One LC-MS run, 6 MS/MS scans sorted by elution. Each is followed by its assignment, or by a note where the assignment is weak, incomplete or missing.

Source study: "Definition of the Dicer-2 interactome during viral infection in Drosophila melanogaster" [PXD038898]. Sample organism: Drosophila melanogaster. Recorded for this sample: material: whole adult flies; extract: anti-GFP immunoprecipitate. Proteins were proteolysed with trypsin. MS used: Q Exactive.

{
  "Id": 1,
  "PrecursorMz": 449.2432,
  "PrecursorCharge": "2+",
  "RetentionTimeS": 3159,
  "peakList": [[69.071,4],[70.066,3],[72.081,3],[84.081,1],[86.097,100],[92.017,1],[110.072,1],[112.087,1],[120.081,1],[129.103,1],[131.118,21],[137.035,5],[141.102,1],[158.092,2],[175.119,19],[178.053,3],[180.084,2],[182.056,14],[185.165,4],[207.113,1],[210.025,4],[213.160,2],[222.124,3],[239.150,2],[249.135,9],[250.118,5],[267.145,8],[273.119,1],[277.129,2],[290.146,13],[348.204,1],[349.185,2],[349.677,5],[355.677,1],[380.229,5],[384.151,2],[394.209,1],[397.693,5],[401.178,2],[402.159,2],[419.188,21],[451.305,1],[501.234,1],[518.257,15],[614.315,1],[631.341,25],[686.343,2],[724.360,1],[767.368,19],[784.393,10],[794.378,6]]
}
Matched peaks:
72.081 → V immonium
86.097 → L/I immonium
110.072 → H immonium
112.087 → R-NH3 immonium
158.092 → y1-NH3
175.119 → y1
185.165 → internal-LV-CO
213.160 → internal-LV
239.150 → a2
249.135 → b2-H2O
267.145 → b2
273.119 → y2-NH3
290.146 → y2
380.229 → b3
401.178 → y3-H2O
402.159 → y3-NH3
419.188 → y3
501.234 → y4-NH3
518.257 → y4
614.315 → y5-NH3
631.341 → y5
767.368 → y6-NH3
784.393 → y6
Candidates, best first: {"IH[+15.9949]LVEDR": "strong, 90%"}
Modified residues: oxidation on H2 | Chemical formula: C38H64N12O13 | Species: Drosophila melanogaster

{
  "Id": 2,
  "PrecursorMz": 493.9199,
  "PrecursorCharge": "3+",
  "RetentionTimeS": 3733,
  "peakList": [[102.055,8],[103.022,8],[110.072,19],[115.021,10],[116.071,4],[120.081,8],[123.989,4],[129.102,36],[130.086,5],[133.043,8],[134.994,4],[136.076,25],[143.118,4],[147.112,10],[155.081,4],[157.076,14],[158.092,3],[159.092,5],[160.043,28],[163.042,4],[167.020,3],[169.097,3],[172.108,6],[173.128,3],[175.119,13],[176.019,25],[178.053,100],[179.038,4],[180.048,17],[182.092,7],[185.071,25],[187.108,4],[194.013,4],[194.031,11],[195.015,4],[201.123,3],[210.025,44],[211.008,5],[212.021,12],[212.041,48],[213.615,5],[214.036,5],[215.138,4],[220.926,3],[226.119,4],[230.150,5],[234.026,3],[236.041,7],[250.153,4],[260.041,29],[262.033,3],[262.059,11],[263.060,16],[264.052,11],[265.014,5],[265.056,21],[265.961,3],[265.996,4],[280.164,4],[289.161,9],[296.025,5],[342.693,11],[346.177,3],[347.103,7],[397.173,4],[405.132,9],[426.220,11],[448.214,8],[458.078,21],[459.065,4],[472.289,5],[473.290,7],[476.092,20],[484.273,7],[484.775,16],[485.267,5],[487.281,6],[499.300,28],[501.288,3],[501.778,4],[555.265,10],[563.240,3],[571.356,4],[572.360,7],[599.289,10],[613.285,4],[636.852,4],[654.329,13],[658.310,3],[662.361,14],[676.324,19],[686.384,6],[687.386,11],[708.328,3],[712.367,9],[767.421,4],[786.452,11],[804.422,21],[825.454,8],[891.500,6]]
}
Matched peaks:
102.055 → E immonium
133.043 → a1
136.076 → Y immonium
158.092 → y1-NH3
175.119 → y1
250.153 → y4²⁺
289.161 → y2
347.103 → b3
499.300 → y4
501.288 → y8-H2O²⁺
501.778 → y8-NH3²⁺
662.361 → y5
891.500 → y7
Candidates, best first: {"C[+57.0215]GELQTKYPINR with an M+1 precursor": "moderate, 70%", "anything else": "very weak, 30%"}

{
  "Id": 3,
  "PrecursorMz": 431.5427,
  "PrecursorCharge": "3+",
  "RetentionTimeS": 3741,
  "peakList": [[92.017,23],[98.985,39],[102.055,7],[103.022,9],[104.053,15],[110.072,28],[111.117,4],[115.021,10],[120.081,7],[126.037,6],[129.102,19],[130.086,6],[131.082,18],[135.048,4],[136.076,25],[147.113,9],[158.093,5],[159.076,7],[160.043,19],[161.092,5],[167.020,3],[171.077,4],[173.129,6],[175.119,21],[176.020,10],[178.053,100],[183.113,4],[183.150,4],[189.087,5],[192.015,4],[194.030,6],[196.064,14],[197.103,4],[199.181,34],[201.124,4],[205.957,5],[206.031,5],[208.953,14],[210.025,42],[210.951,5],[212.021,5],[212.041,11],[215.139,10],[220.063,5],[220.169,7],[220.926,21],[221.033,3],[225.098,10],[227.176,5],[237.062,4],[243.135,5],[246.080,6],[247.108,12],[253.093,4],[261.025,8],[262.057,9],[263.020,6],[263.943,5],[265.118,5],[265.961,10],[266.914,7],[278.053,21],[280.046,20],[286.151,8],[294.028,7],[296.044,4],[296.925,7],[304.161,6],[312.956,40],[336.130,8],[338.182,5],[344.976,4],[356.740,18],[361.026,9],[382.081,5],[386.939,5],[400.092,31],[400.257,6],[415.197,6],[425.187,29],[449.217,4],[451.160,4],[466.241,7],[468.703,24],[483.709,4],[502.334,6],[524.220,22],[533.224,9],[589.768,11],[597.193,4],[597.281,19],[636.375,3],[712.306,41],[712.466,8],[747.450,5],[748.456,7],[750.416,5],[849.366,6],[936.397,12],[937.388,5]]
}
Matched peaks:
102.055 → E immonium
104.053 → M immonium
110.072 → H immonium
136.076 → Y immonium
158.093 → y1-NH3
175.119 → y1
199.181 → a2
227.176 → b2
338.182 → y2
425.187 → y6²⁺
449.217 → y3-NH3
466.241 → y3
468.703 → y7²⁺
524.220 → y8-H2O²⁺
533.224 → y8²⁺
589.768 → y9²⁺
597.281 → y4
712.306 → y5
849.366 → y6
936.397 → y7
Candidates, best first: {"LLESHDMQYR with an M+1 precursor": "very strong, 99%"}
Modified residues: none | Chemical formula: C55H86N16O18S | Species: Drosophila melanogaster

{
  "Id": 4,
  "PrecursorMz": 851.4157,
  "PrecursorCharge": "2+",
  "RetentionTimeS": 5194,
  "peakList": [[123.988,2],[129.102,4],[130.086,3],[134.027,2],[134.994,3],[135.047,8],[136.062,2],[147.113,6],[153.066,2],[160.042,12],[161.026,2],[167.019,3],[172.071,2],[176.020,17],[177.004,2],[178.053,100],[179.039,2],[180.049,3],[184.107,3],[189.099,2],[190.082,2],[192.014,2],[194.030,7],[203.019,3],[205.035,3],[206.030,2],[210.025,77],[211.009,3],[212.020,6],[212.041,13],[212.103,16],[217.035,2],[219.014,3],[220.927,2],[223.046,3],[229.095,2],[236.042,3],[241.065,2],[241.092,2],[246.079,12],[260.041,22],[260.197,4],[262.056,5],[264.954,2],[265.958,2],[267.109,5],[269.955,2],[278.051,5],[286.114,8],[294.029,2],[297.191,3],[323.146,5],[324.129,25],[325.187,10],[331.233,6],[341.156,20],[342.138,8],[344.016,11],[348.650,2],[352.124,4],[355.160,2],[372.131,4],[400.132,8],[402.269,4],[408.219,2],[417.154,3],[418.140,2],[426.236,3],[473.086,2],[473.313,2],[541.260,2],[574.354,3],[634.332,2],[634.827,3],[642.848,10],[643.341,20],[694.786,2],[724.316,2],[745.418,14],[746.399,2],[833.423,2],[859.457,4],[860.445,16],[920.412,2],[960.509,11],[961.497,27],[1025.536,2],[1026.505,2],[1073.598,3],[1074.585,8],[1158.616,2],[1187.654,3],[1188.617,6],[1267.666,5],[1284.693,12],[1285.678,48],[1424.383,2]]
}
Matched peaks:
129.102 → y1-H2O
130.086 → y1-NH3
147.113 → y1
229.095 → b3
260.197 → y2
286.114 → b4
325.187 → internal-PNI
331.233 → y3
400.132 → b5-NH3
402.269 → y4
417.154 → b5
426.236 → internal-PNIT
473.313 → y5
541.260 → internal-PNITN[+0.9840]
574.354 → y6
634.332 → y13-H2O²⁺
634.827 → y13-NH3²⁺
643.341 → y13²⁺
724.316 → b8-NH3
745.418 → y8
860.445 → y9
961.497 → y10
1074.585 → y11
1188.617 → y12
1267.666 → y13-H2O
1285.678 → y13
Candidates, best first: {"GGNGMPNITN[+0.9840]GNTAAALK": "strong, 95%"}
Modified residues: deamidation on N10 | Chemical formula: C69H116N22O26S | Species: Drosophila melanogaster

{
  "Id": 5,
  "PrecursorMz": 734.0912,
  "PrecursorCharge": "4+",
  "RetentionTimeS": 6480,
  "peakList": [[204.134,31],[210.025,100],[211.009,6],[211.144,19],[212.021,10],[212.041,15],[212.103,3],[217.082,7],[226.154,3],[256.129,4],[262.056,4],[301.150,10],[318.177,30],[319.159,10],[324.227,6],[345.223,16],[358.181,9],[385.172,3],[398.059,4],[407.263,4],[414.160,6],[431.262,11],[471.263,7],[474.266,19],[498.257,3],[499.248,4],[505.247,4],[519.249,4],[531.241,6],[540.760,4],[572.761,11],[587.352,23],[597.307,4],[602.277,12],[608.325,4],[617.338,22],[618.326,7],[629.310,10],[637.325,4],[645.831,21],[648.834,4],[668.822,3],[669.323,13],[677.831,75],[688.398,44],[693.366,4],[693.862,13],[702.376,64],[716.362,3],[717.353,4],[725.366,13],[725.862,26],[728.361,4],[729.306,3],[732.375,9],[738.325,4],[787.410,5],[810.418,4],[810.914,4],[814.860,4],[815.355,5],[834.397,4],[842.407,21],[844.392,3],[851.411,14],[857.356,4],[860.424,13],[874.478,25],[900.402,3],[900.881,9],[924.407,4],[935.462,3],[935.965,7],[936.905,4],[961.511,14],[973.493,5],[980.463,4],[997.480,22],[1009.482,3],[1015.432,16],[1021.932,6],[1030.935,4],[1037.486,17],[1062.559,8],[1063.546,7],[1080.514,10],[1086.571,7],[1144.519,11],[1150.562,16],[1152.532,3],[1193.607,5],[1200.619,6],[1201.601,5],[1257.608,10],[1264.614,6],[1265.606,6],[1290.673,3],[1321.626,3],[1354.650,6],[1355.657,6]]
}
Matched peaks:
345.223 → y3
474.266 → y4
531.241 → b5
587.352 → y5
602.277 → b6
688.398 → y6
814.860 → b16²⁺
815.355 → b16²⁺ 13C
874.478 → y7
900.402 → b9
900.881 → b18²⁺
961.511 → y8
1015.432 → b10
1021.932 → b21-NH3²⁺
1062.559 → y9
Candidates, best first: {"AKESDAPNSDPKDSGEN[+0.9840]GATSWTLEGLR": "strong, 90%"}
Modified residues: deamidation on N17 | Chemical formula: C121H189N35O50 | Species: Drosophila melanogaster

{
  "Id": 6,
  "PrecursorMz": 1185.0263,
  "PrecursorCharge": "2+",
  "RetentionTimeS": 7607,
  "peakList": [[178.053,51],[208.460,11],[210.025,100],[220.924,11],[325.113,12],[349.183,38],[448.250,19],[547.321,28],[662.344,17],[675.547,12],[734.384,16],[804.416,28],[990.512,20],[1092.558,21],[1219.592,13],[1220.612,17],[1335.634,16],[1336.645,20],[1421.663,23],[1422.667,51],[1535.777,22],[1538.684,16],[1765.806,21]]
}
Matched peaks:
349.183 → y3
448.250 → y4
547.321 → y5
662.344 → y6
804.416 → y8
990.512 → y9
1219.592 → y11
1421.663 → y13
1422.667 → y13 13C
Candidates, best first: {"VNEEMDDLSDQTWAADVVSSR with an M+2 precursor": "strong, 90%"}
Modified residues: none | Chemical formula: C97H151N27O40S